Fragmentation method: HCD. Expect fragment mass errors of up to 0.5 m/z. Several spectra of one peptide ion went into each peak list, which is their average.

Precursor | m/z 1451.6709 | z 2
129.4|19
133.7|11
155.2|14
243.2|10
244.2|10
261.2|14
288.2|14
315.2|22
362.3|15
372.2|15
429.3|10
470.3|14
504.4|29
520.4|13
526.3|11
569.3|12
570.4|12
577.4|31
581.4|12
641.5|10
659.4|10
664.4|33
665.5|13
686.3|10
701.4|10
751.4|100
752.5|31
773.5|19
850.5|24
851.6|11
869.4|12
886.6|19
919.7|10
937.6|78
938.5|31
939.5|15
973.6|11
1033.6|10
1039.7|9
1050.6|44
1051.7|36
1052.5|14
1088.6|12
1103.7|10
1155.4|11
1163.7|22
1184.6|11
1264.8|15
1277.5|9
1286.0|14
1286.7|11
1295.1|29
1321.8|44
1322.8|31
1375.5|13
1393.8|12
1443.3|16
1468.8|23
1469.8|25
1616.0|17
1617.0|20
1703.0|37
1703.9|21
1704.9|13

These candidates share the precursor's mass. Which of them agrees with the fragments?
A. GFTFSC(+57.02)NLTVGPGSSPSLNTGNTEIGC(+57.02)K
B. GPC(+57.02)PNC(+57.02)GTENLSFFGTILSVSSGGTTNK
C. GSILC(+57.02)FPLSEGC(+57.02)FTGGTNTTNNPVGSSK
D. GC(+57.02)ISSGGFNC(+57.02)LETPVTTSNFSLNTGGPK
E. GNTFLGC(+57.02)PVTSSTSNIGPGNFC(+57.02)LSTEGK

Chosen: B (GPC(+57.02)PNC(+57.02)GTENLSFFGTILSVSSGGTTNK). Ion types: b and y; matched: 2 for A, 21 for B, 3 for C, 4 for D and 1 for E.

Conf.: secure
Assignments: 155.2 b2 | 243.2 y2-18 | 244.2 y2-17 | 261.2 y2 | 315.2 b3 | 362.3 y3 | 520.4 y5 | 526.3 b5 | 577.4 y6 | 664.4 y7 | 665.5 y7 iso1 | 686.3 b6 | 751.4 y8 | 752.5 y8 iso1 | 850.5 y9 | 851.6 y9 iso1 | 937.6 y10 | 938.5 y10 iso1 | 973.6 b9 | 1033.6 y11-17 | 1050.6 y11 | 1051.7 y11 iso1 | 1163.7 y12 | 1264.8 y13 | 1321.8 y14 | 1322.8 y14 iso1 | 1468.8 y15 | 1469.8 y15 iso1 | 1616.0 y16 | 1617.0 y16 iso1 | 1703.0 y17 | 1703.9 y17 iso1